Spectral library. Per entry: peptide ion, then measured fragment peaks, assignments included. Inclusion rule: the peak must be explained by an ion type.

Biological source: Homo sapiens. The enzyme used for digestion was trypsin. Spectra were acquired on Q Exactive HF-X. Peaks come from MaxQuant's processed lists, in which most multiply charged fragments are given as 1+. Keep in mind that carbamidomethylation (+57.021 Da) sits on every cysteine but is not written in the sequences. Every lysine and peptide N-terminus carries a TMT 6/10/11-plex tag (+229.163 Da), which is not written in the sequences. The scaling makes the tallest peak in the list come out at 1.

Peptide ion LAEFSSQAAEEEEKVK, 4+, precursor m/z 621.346
<pre>
m/z:101.071; rel_int:0.20; annotation:immonium Q
m/z:102.055; rel_int:0.09; annotation:immonium E
m/z:115.087; rel_int:0.03; annotation:internal-AA-CO
m/z:120.081; rel_int:0.54; annotation:immonium F
m/z:143.082; rel_int:0.04; annotation:internal-AA
m/z:147.076; rel_int:0.03; annotation:internal-SS-CO
m/z:157.061; rel_int:0.06; annotation:internal-SS-H2O
m/z:172.108; rel_int:0.04; annotation:internal-QA-CO
m/z:173.092; rel_int:0.04; annotation:internal-AE-CO
m/z:175.071; rel_int:0.06; annotation:internal-SS
m/z:198.087; rel_int:0.03; annotation:internal-SQ-H2O
m/z:200.103; rel_int:0.06; annotation:internal-QA
m/z:201.087; rel_int:0.08; annotation:internal-AE
m/z:216.098; rel_int:0.15; annotation:internal-SQ
m/z:230.170; rel_int:0.40; annotation:intact tag
m/z:241.082; rel_int:0.05; annotation:internal-EE-H2O
m/z:259.093; rel_int:0.04; annotation:internal-EE
m/z:285.119; rel_int:0.03; annotation:internal-SSQ-H2O
m/z:303.129; rel_int:0.03; annotation:internal-SSQ
m/z:315.259; rel_int:0.04; annotation:a1
m/z:343.254; rel_int:0.13; annotation:b1
m/z:376.276; rel_int:0.34; annotation:y1
m/z:414.292; rel_int:0.21; annotation:b2
m/z:475.344; rel_int:0.15; annotation:y2
m/z:515.340; rel_int:0.09; annotation:a3
m/z:543.335; rel_int:1.00; annotation:b3
m/z:662.408; rel_int:0.09; annotation:a4
m/z:690.403; rel_int:0.65; annotation:b4
m/z:749.440; rel_int:0.08; annotation:a5
m/z:759.424; rel_int:0.33; annotation:b5-H2O
m/z:777.435; rel_int:0.44; annotation:b5
m/z:832.602; rel_int:0.17; annotation:y3
m/z:846.456; rel_int:0.23; annotation:b6-H2O
m/z:864.467; rel_int:0.10; annotation:b6
m/z:961.646; rel_int:0.22; annotation:y4
m/z:992.527; rel_int:0.08; annotation:b7
m/z:1063.562; rel_int:0.08; annotation:b8
m/z:1072.676; rel_int:0.05; annotation:y5-H2O
m/z:1090.688; rel_int:0.35; annotation:y5
m/z:1201.721; rel_int:0.09; annotation:y6-H2O
m/z:1219.731; rel_int:0.46; annotation:y6
m/z:1330.761; rel_int:0.13; annotation:y7-H2O
m/z:1348.774; rel_int:0.49; annotation:y7
m/z:1419.811; rel_int:0.75; annotation:y8
m/z:1490.848; rel_int:0.55; annotation:y9
m/z:1600.897; rel_int:0.03; annotation:y10-H2O
m/z:1601.884; rel_int:0.13; annotation:y10-NH3
m/z:1618.903; rel_int:0.04; annotation:y10
</pre>
Chance of being right: 99%

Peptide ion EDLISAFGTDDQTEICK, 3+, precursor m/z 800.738
<pre>
m/z:101.071; rel_int:0.09; annotation:immonium Q
m/z:102.055; rel_int:0.05; annotation:immonium E
m/z:120.081; rel_int:0.44; annotation:immonium F
m/z:133.043; rel_int:0.03; annotation:immonium C(cam)
m/z:141.066; rel_int:0.04; annotation:internal-SA-H2O
m/z:159.076; rel_int:0.06; annotation:internal-SA
m/z:203.102; rel_int:0.03; annotation:internal-TE-CO
m/z:205.097; rel_int:0.03; annotation:internal-FG
m/z:212.103; rel_int:0.06; annotation:internal-QT-H2O
m/z:213.087; rel_int:0.08; annotation:internal-TE-H2O
m/z:217.082; rel_int:0.04; annotation:internal-TD
m/z:230.113; rel_int:0.03; annotation:internal-QT
m/z:230.170; rel_int:0.51; annotation:intact tag
m/z:231.061; rel_int:0.05; annotation:internal-DD
m/z:231.097; rel_int:0.08; annotation:internal-TE
m/z:244.093; rel_int:0.08; annotation:internal-DQ
m/z:288.134; rel_int:0.04; annotation:internal-SAF-H2O
m/z:306.144; rel_int:0.04; annotation:internal-SAF
m/z:332.109; rel_int:0.04; annotation:internal-TDD
m/z:359.213; rel_int:0.04; annotation:b1
m/z:376.276; rel_int:0.64; annotation:y1
m/z:389.130; rel_int:0.06; annotation:internal-GTDD
m/z:421.172; rel_int:0.04; annotation:internal-FGTD
m/z:474.240; rel_int:0.34; annotation:b2
m/z:519.280; rel_int:0.04; annotation:y2-NH3
m/z:536.307; rel_int:1.00; annotation:y2
m/z:587.324; rel_int:0.49; annotation:b3
m/z:649.391; rel_int:0.48; annotation:y3
m/z:672.413; rel_int:0.08; annotation:a4
m/z:700.408; rel_int:0.40; annotation:b4
m/z:760.421; rel_int:0.05; annotation:y4-H2O
m/z:769.430; rel_int:0.13; annotation:b5-H2O
m/z:778.433; rel_int:0.38; annotation:y4
m/z:787.440; rel_int:0.40; annotation:b5
m/z:830.482; rel_int:0.06; annotation:a6
m/z:840.467; rel_int:0.32; annotation:b6-H2O
m/z:858.478; rel_int:0.56; annotation:b6
m/z:879.481; rel_int:0.23; annotation:y5
m/z:977.550; rel_int:0.09; annotation:a7
m/z:990.511; rel_int:0.07; annotation:y6-NH3
m/z:1005.543; rel_int:0.30; annotation:b7
m/z:1062.568; rel_int:0.11; annotation:b8
m/z:1122.569; rel_int:0.04; annotation:y7
m/z:1163.615; rel_int:0.04; annotation:b9
m/z:1278.638; rel_int:0.07; annotation:b10
m/z:1393.669; rel_int:0.05; annotation:b11
m/z:1395.660; rel_int:0.03; annotation:y10
</pre>
Chance of being right: 99%

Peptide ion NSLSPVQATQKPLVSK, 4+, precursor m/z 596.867
<pre>
m/z:101.071; rel_int:0.02; annotation:immonium Q
m/z:223.155; rel_int:0.02; annotation:y2-H2O++
m/z:230.170; rel_int:0.38; annotation:intact tag
m/z:376.275; rel_int:0.42; annotation:y1
m/z:463.308; rel_int:1.00; annotation:y2
m/z:516.334; rel_int:0.05; annotation:a3
m/z:544.330; rel_int:0.03; annotation:b3
m/z:562.377; rel_int:0.02; annotation:y3
m/z:613.351; rel_int:0.08; annotation:b4-H2O
m/z:631.362; rel_int:0.12; annotation:b4
m/z:772.514; rel_int:0.07; annotation:y5
m/z:827.487; rel_int:0.02; annotation:b6
m/z:1129.769; rel_int:0.02; annotation:y6
m/z:1257.831; rel_int:0.02; annotation:y7
m/z:1358.879; rel_int:0.04; annotation:y8
m/z:1429.913; rel_int:0.07; annotation:y9
m/z:1557.972; rel_int:0.03; annotation:y10
</pre>
Chance of being right: 99%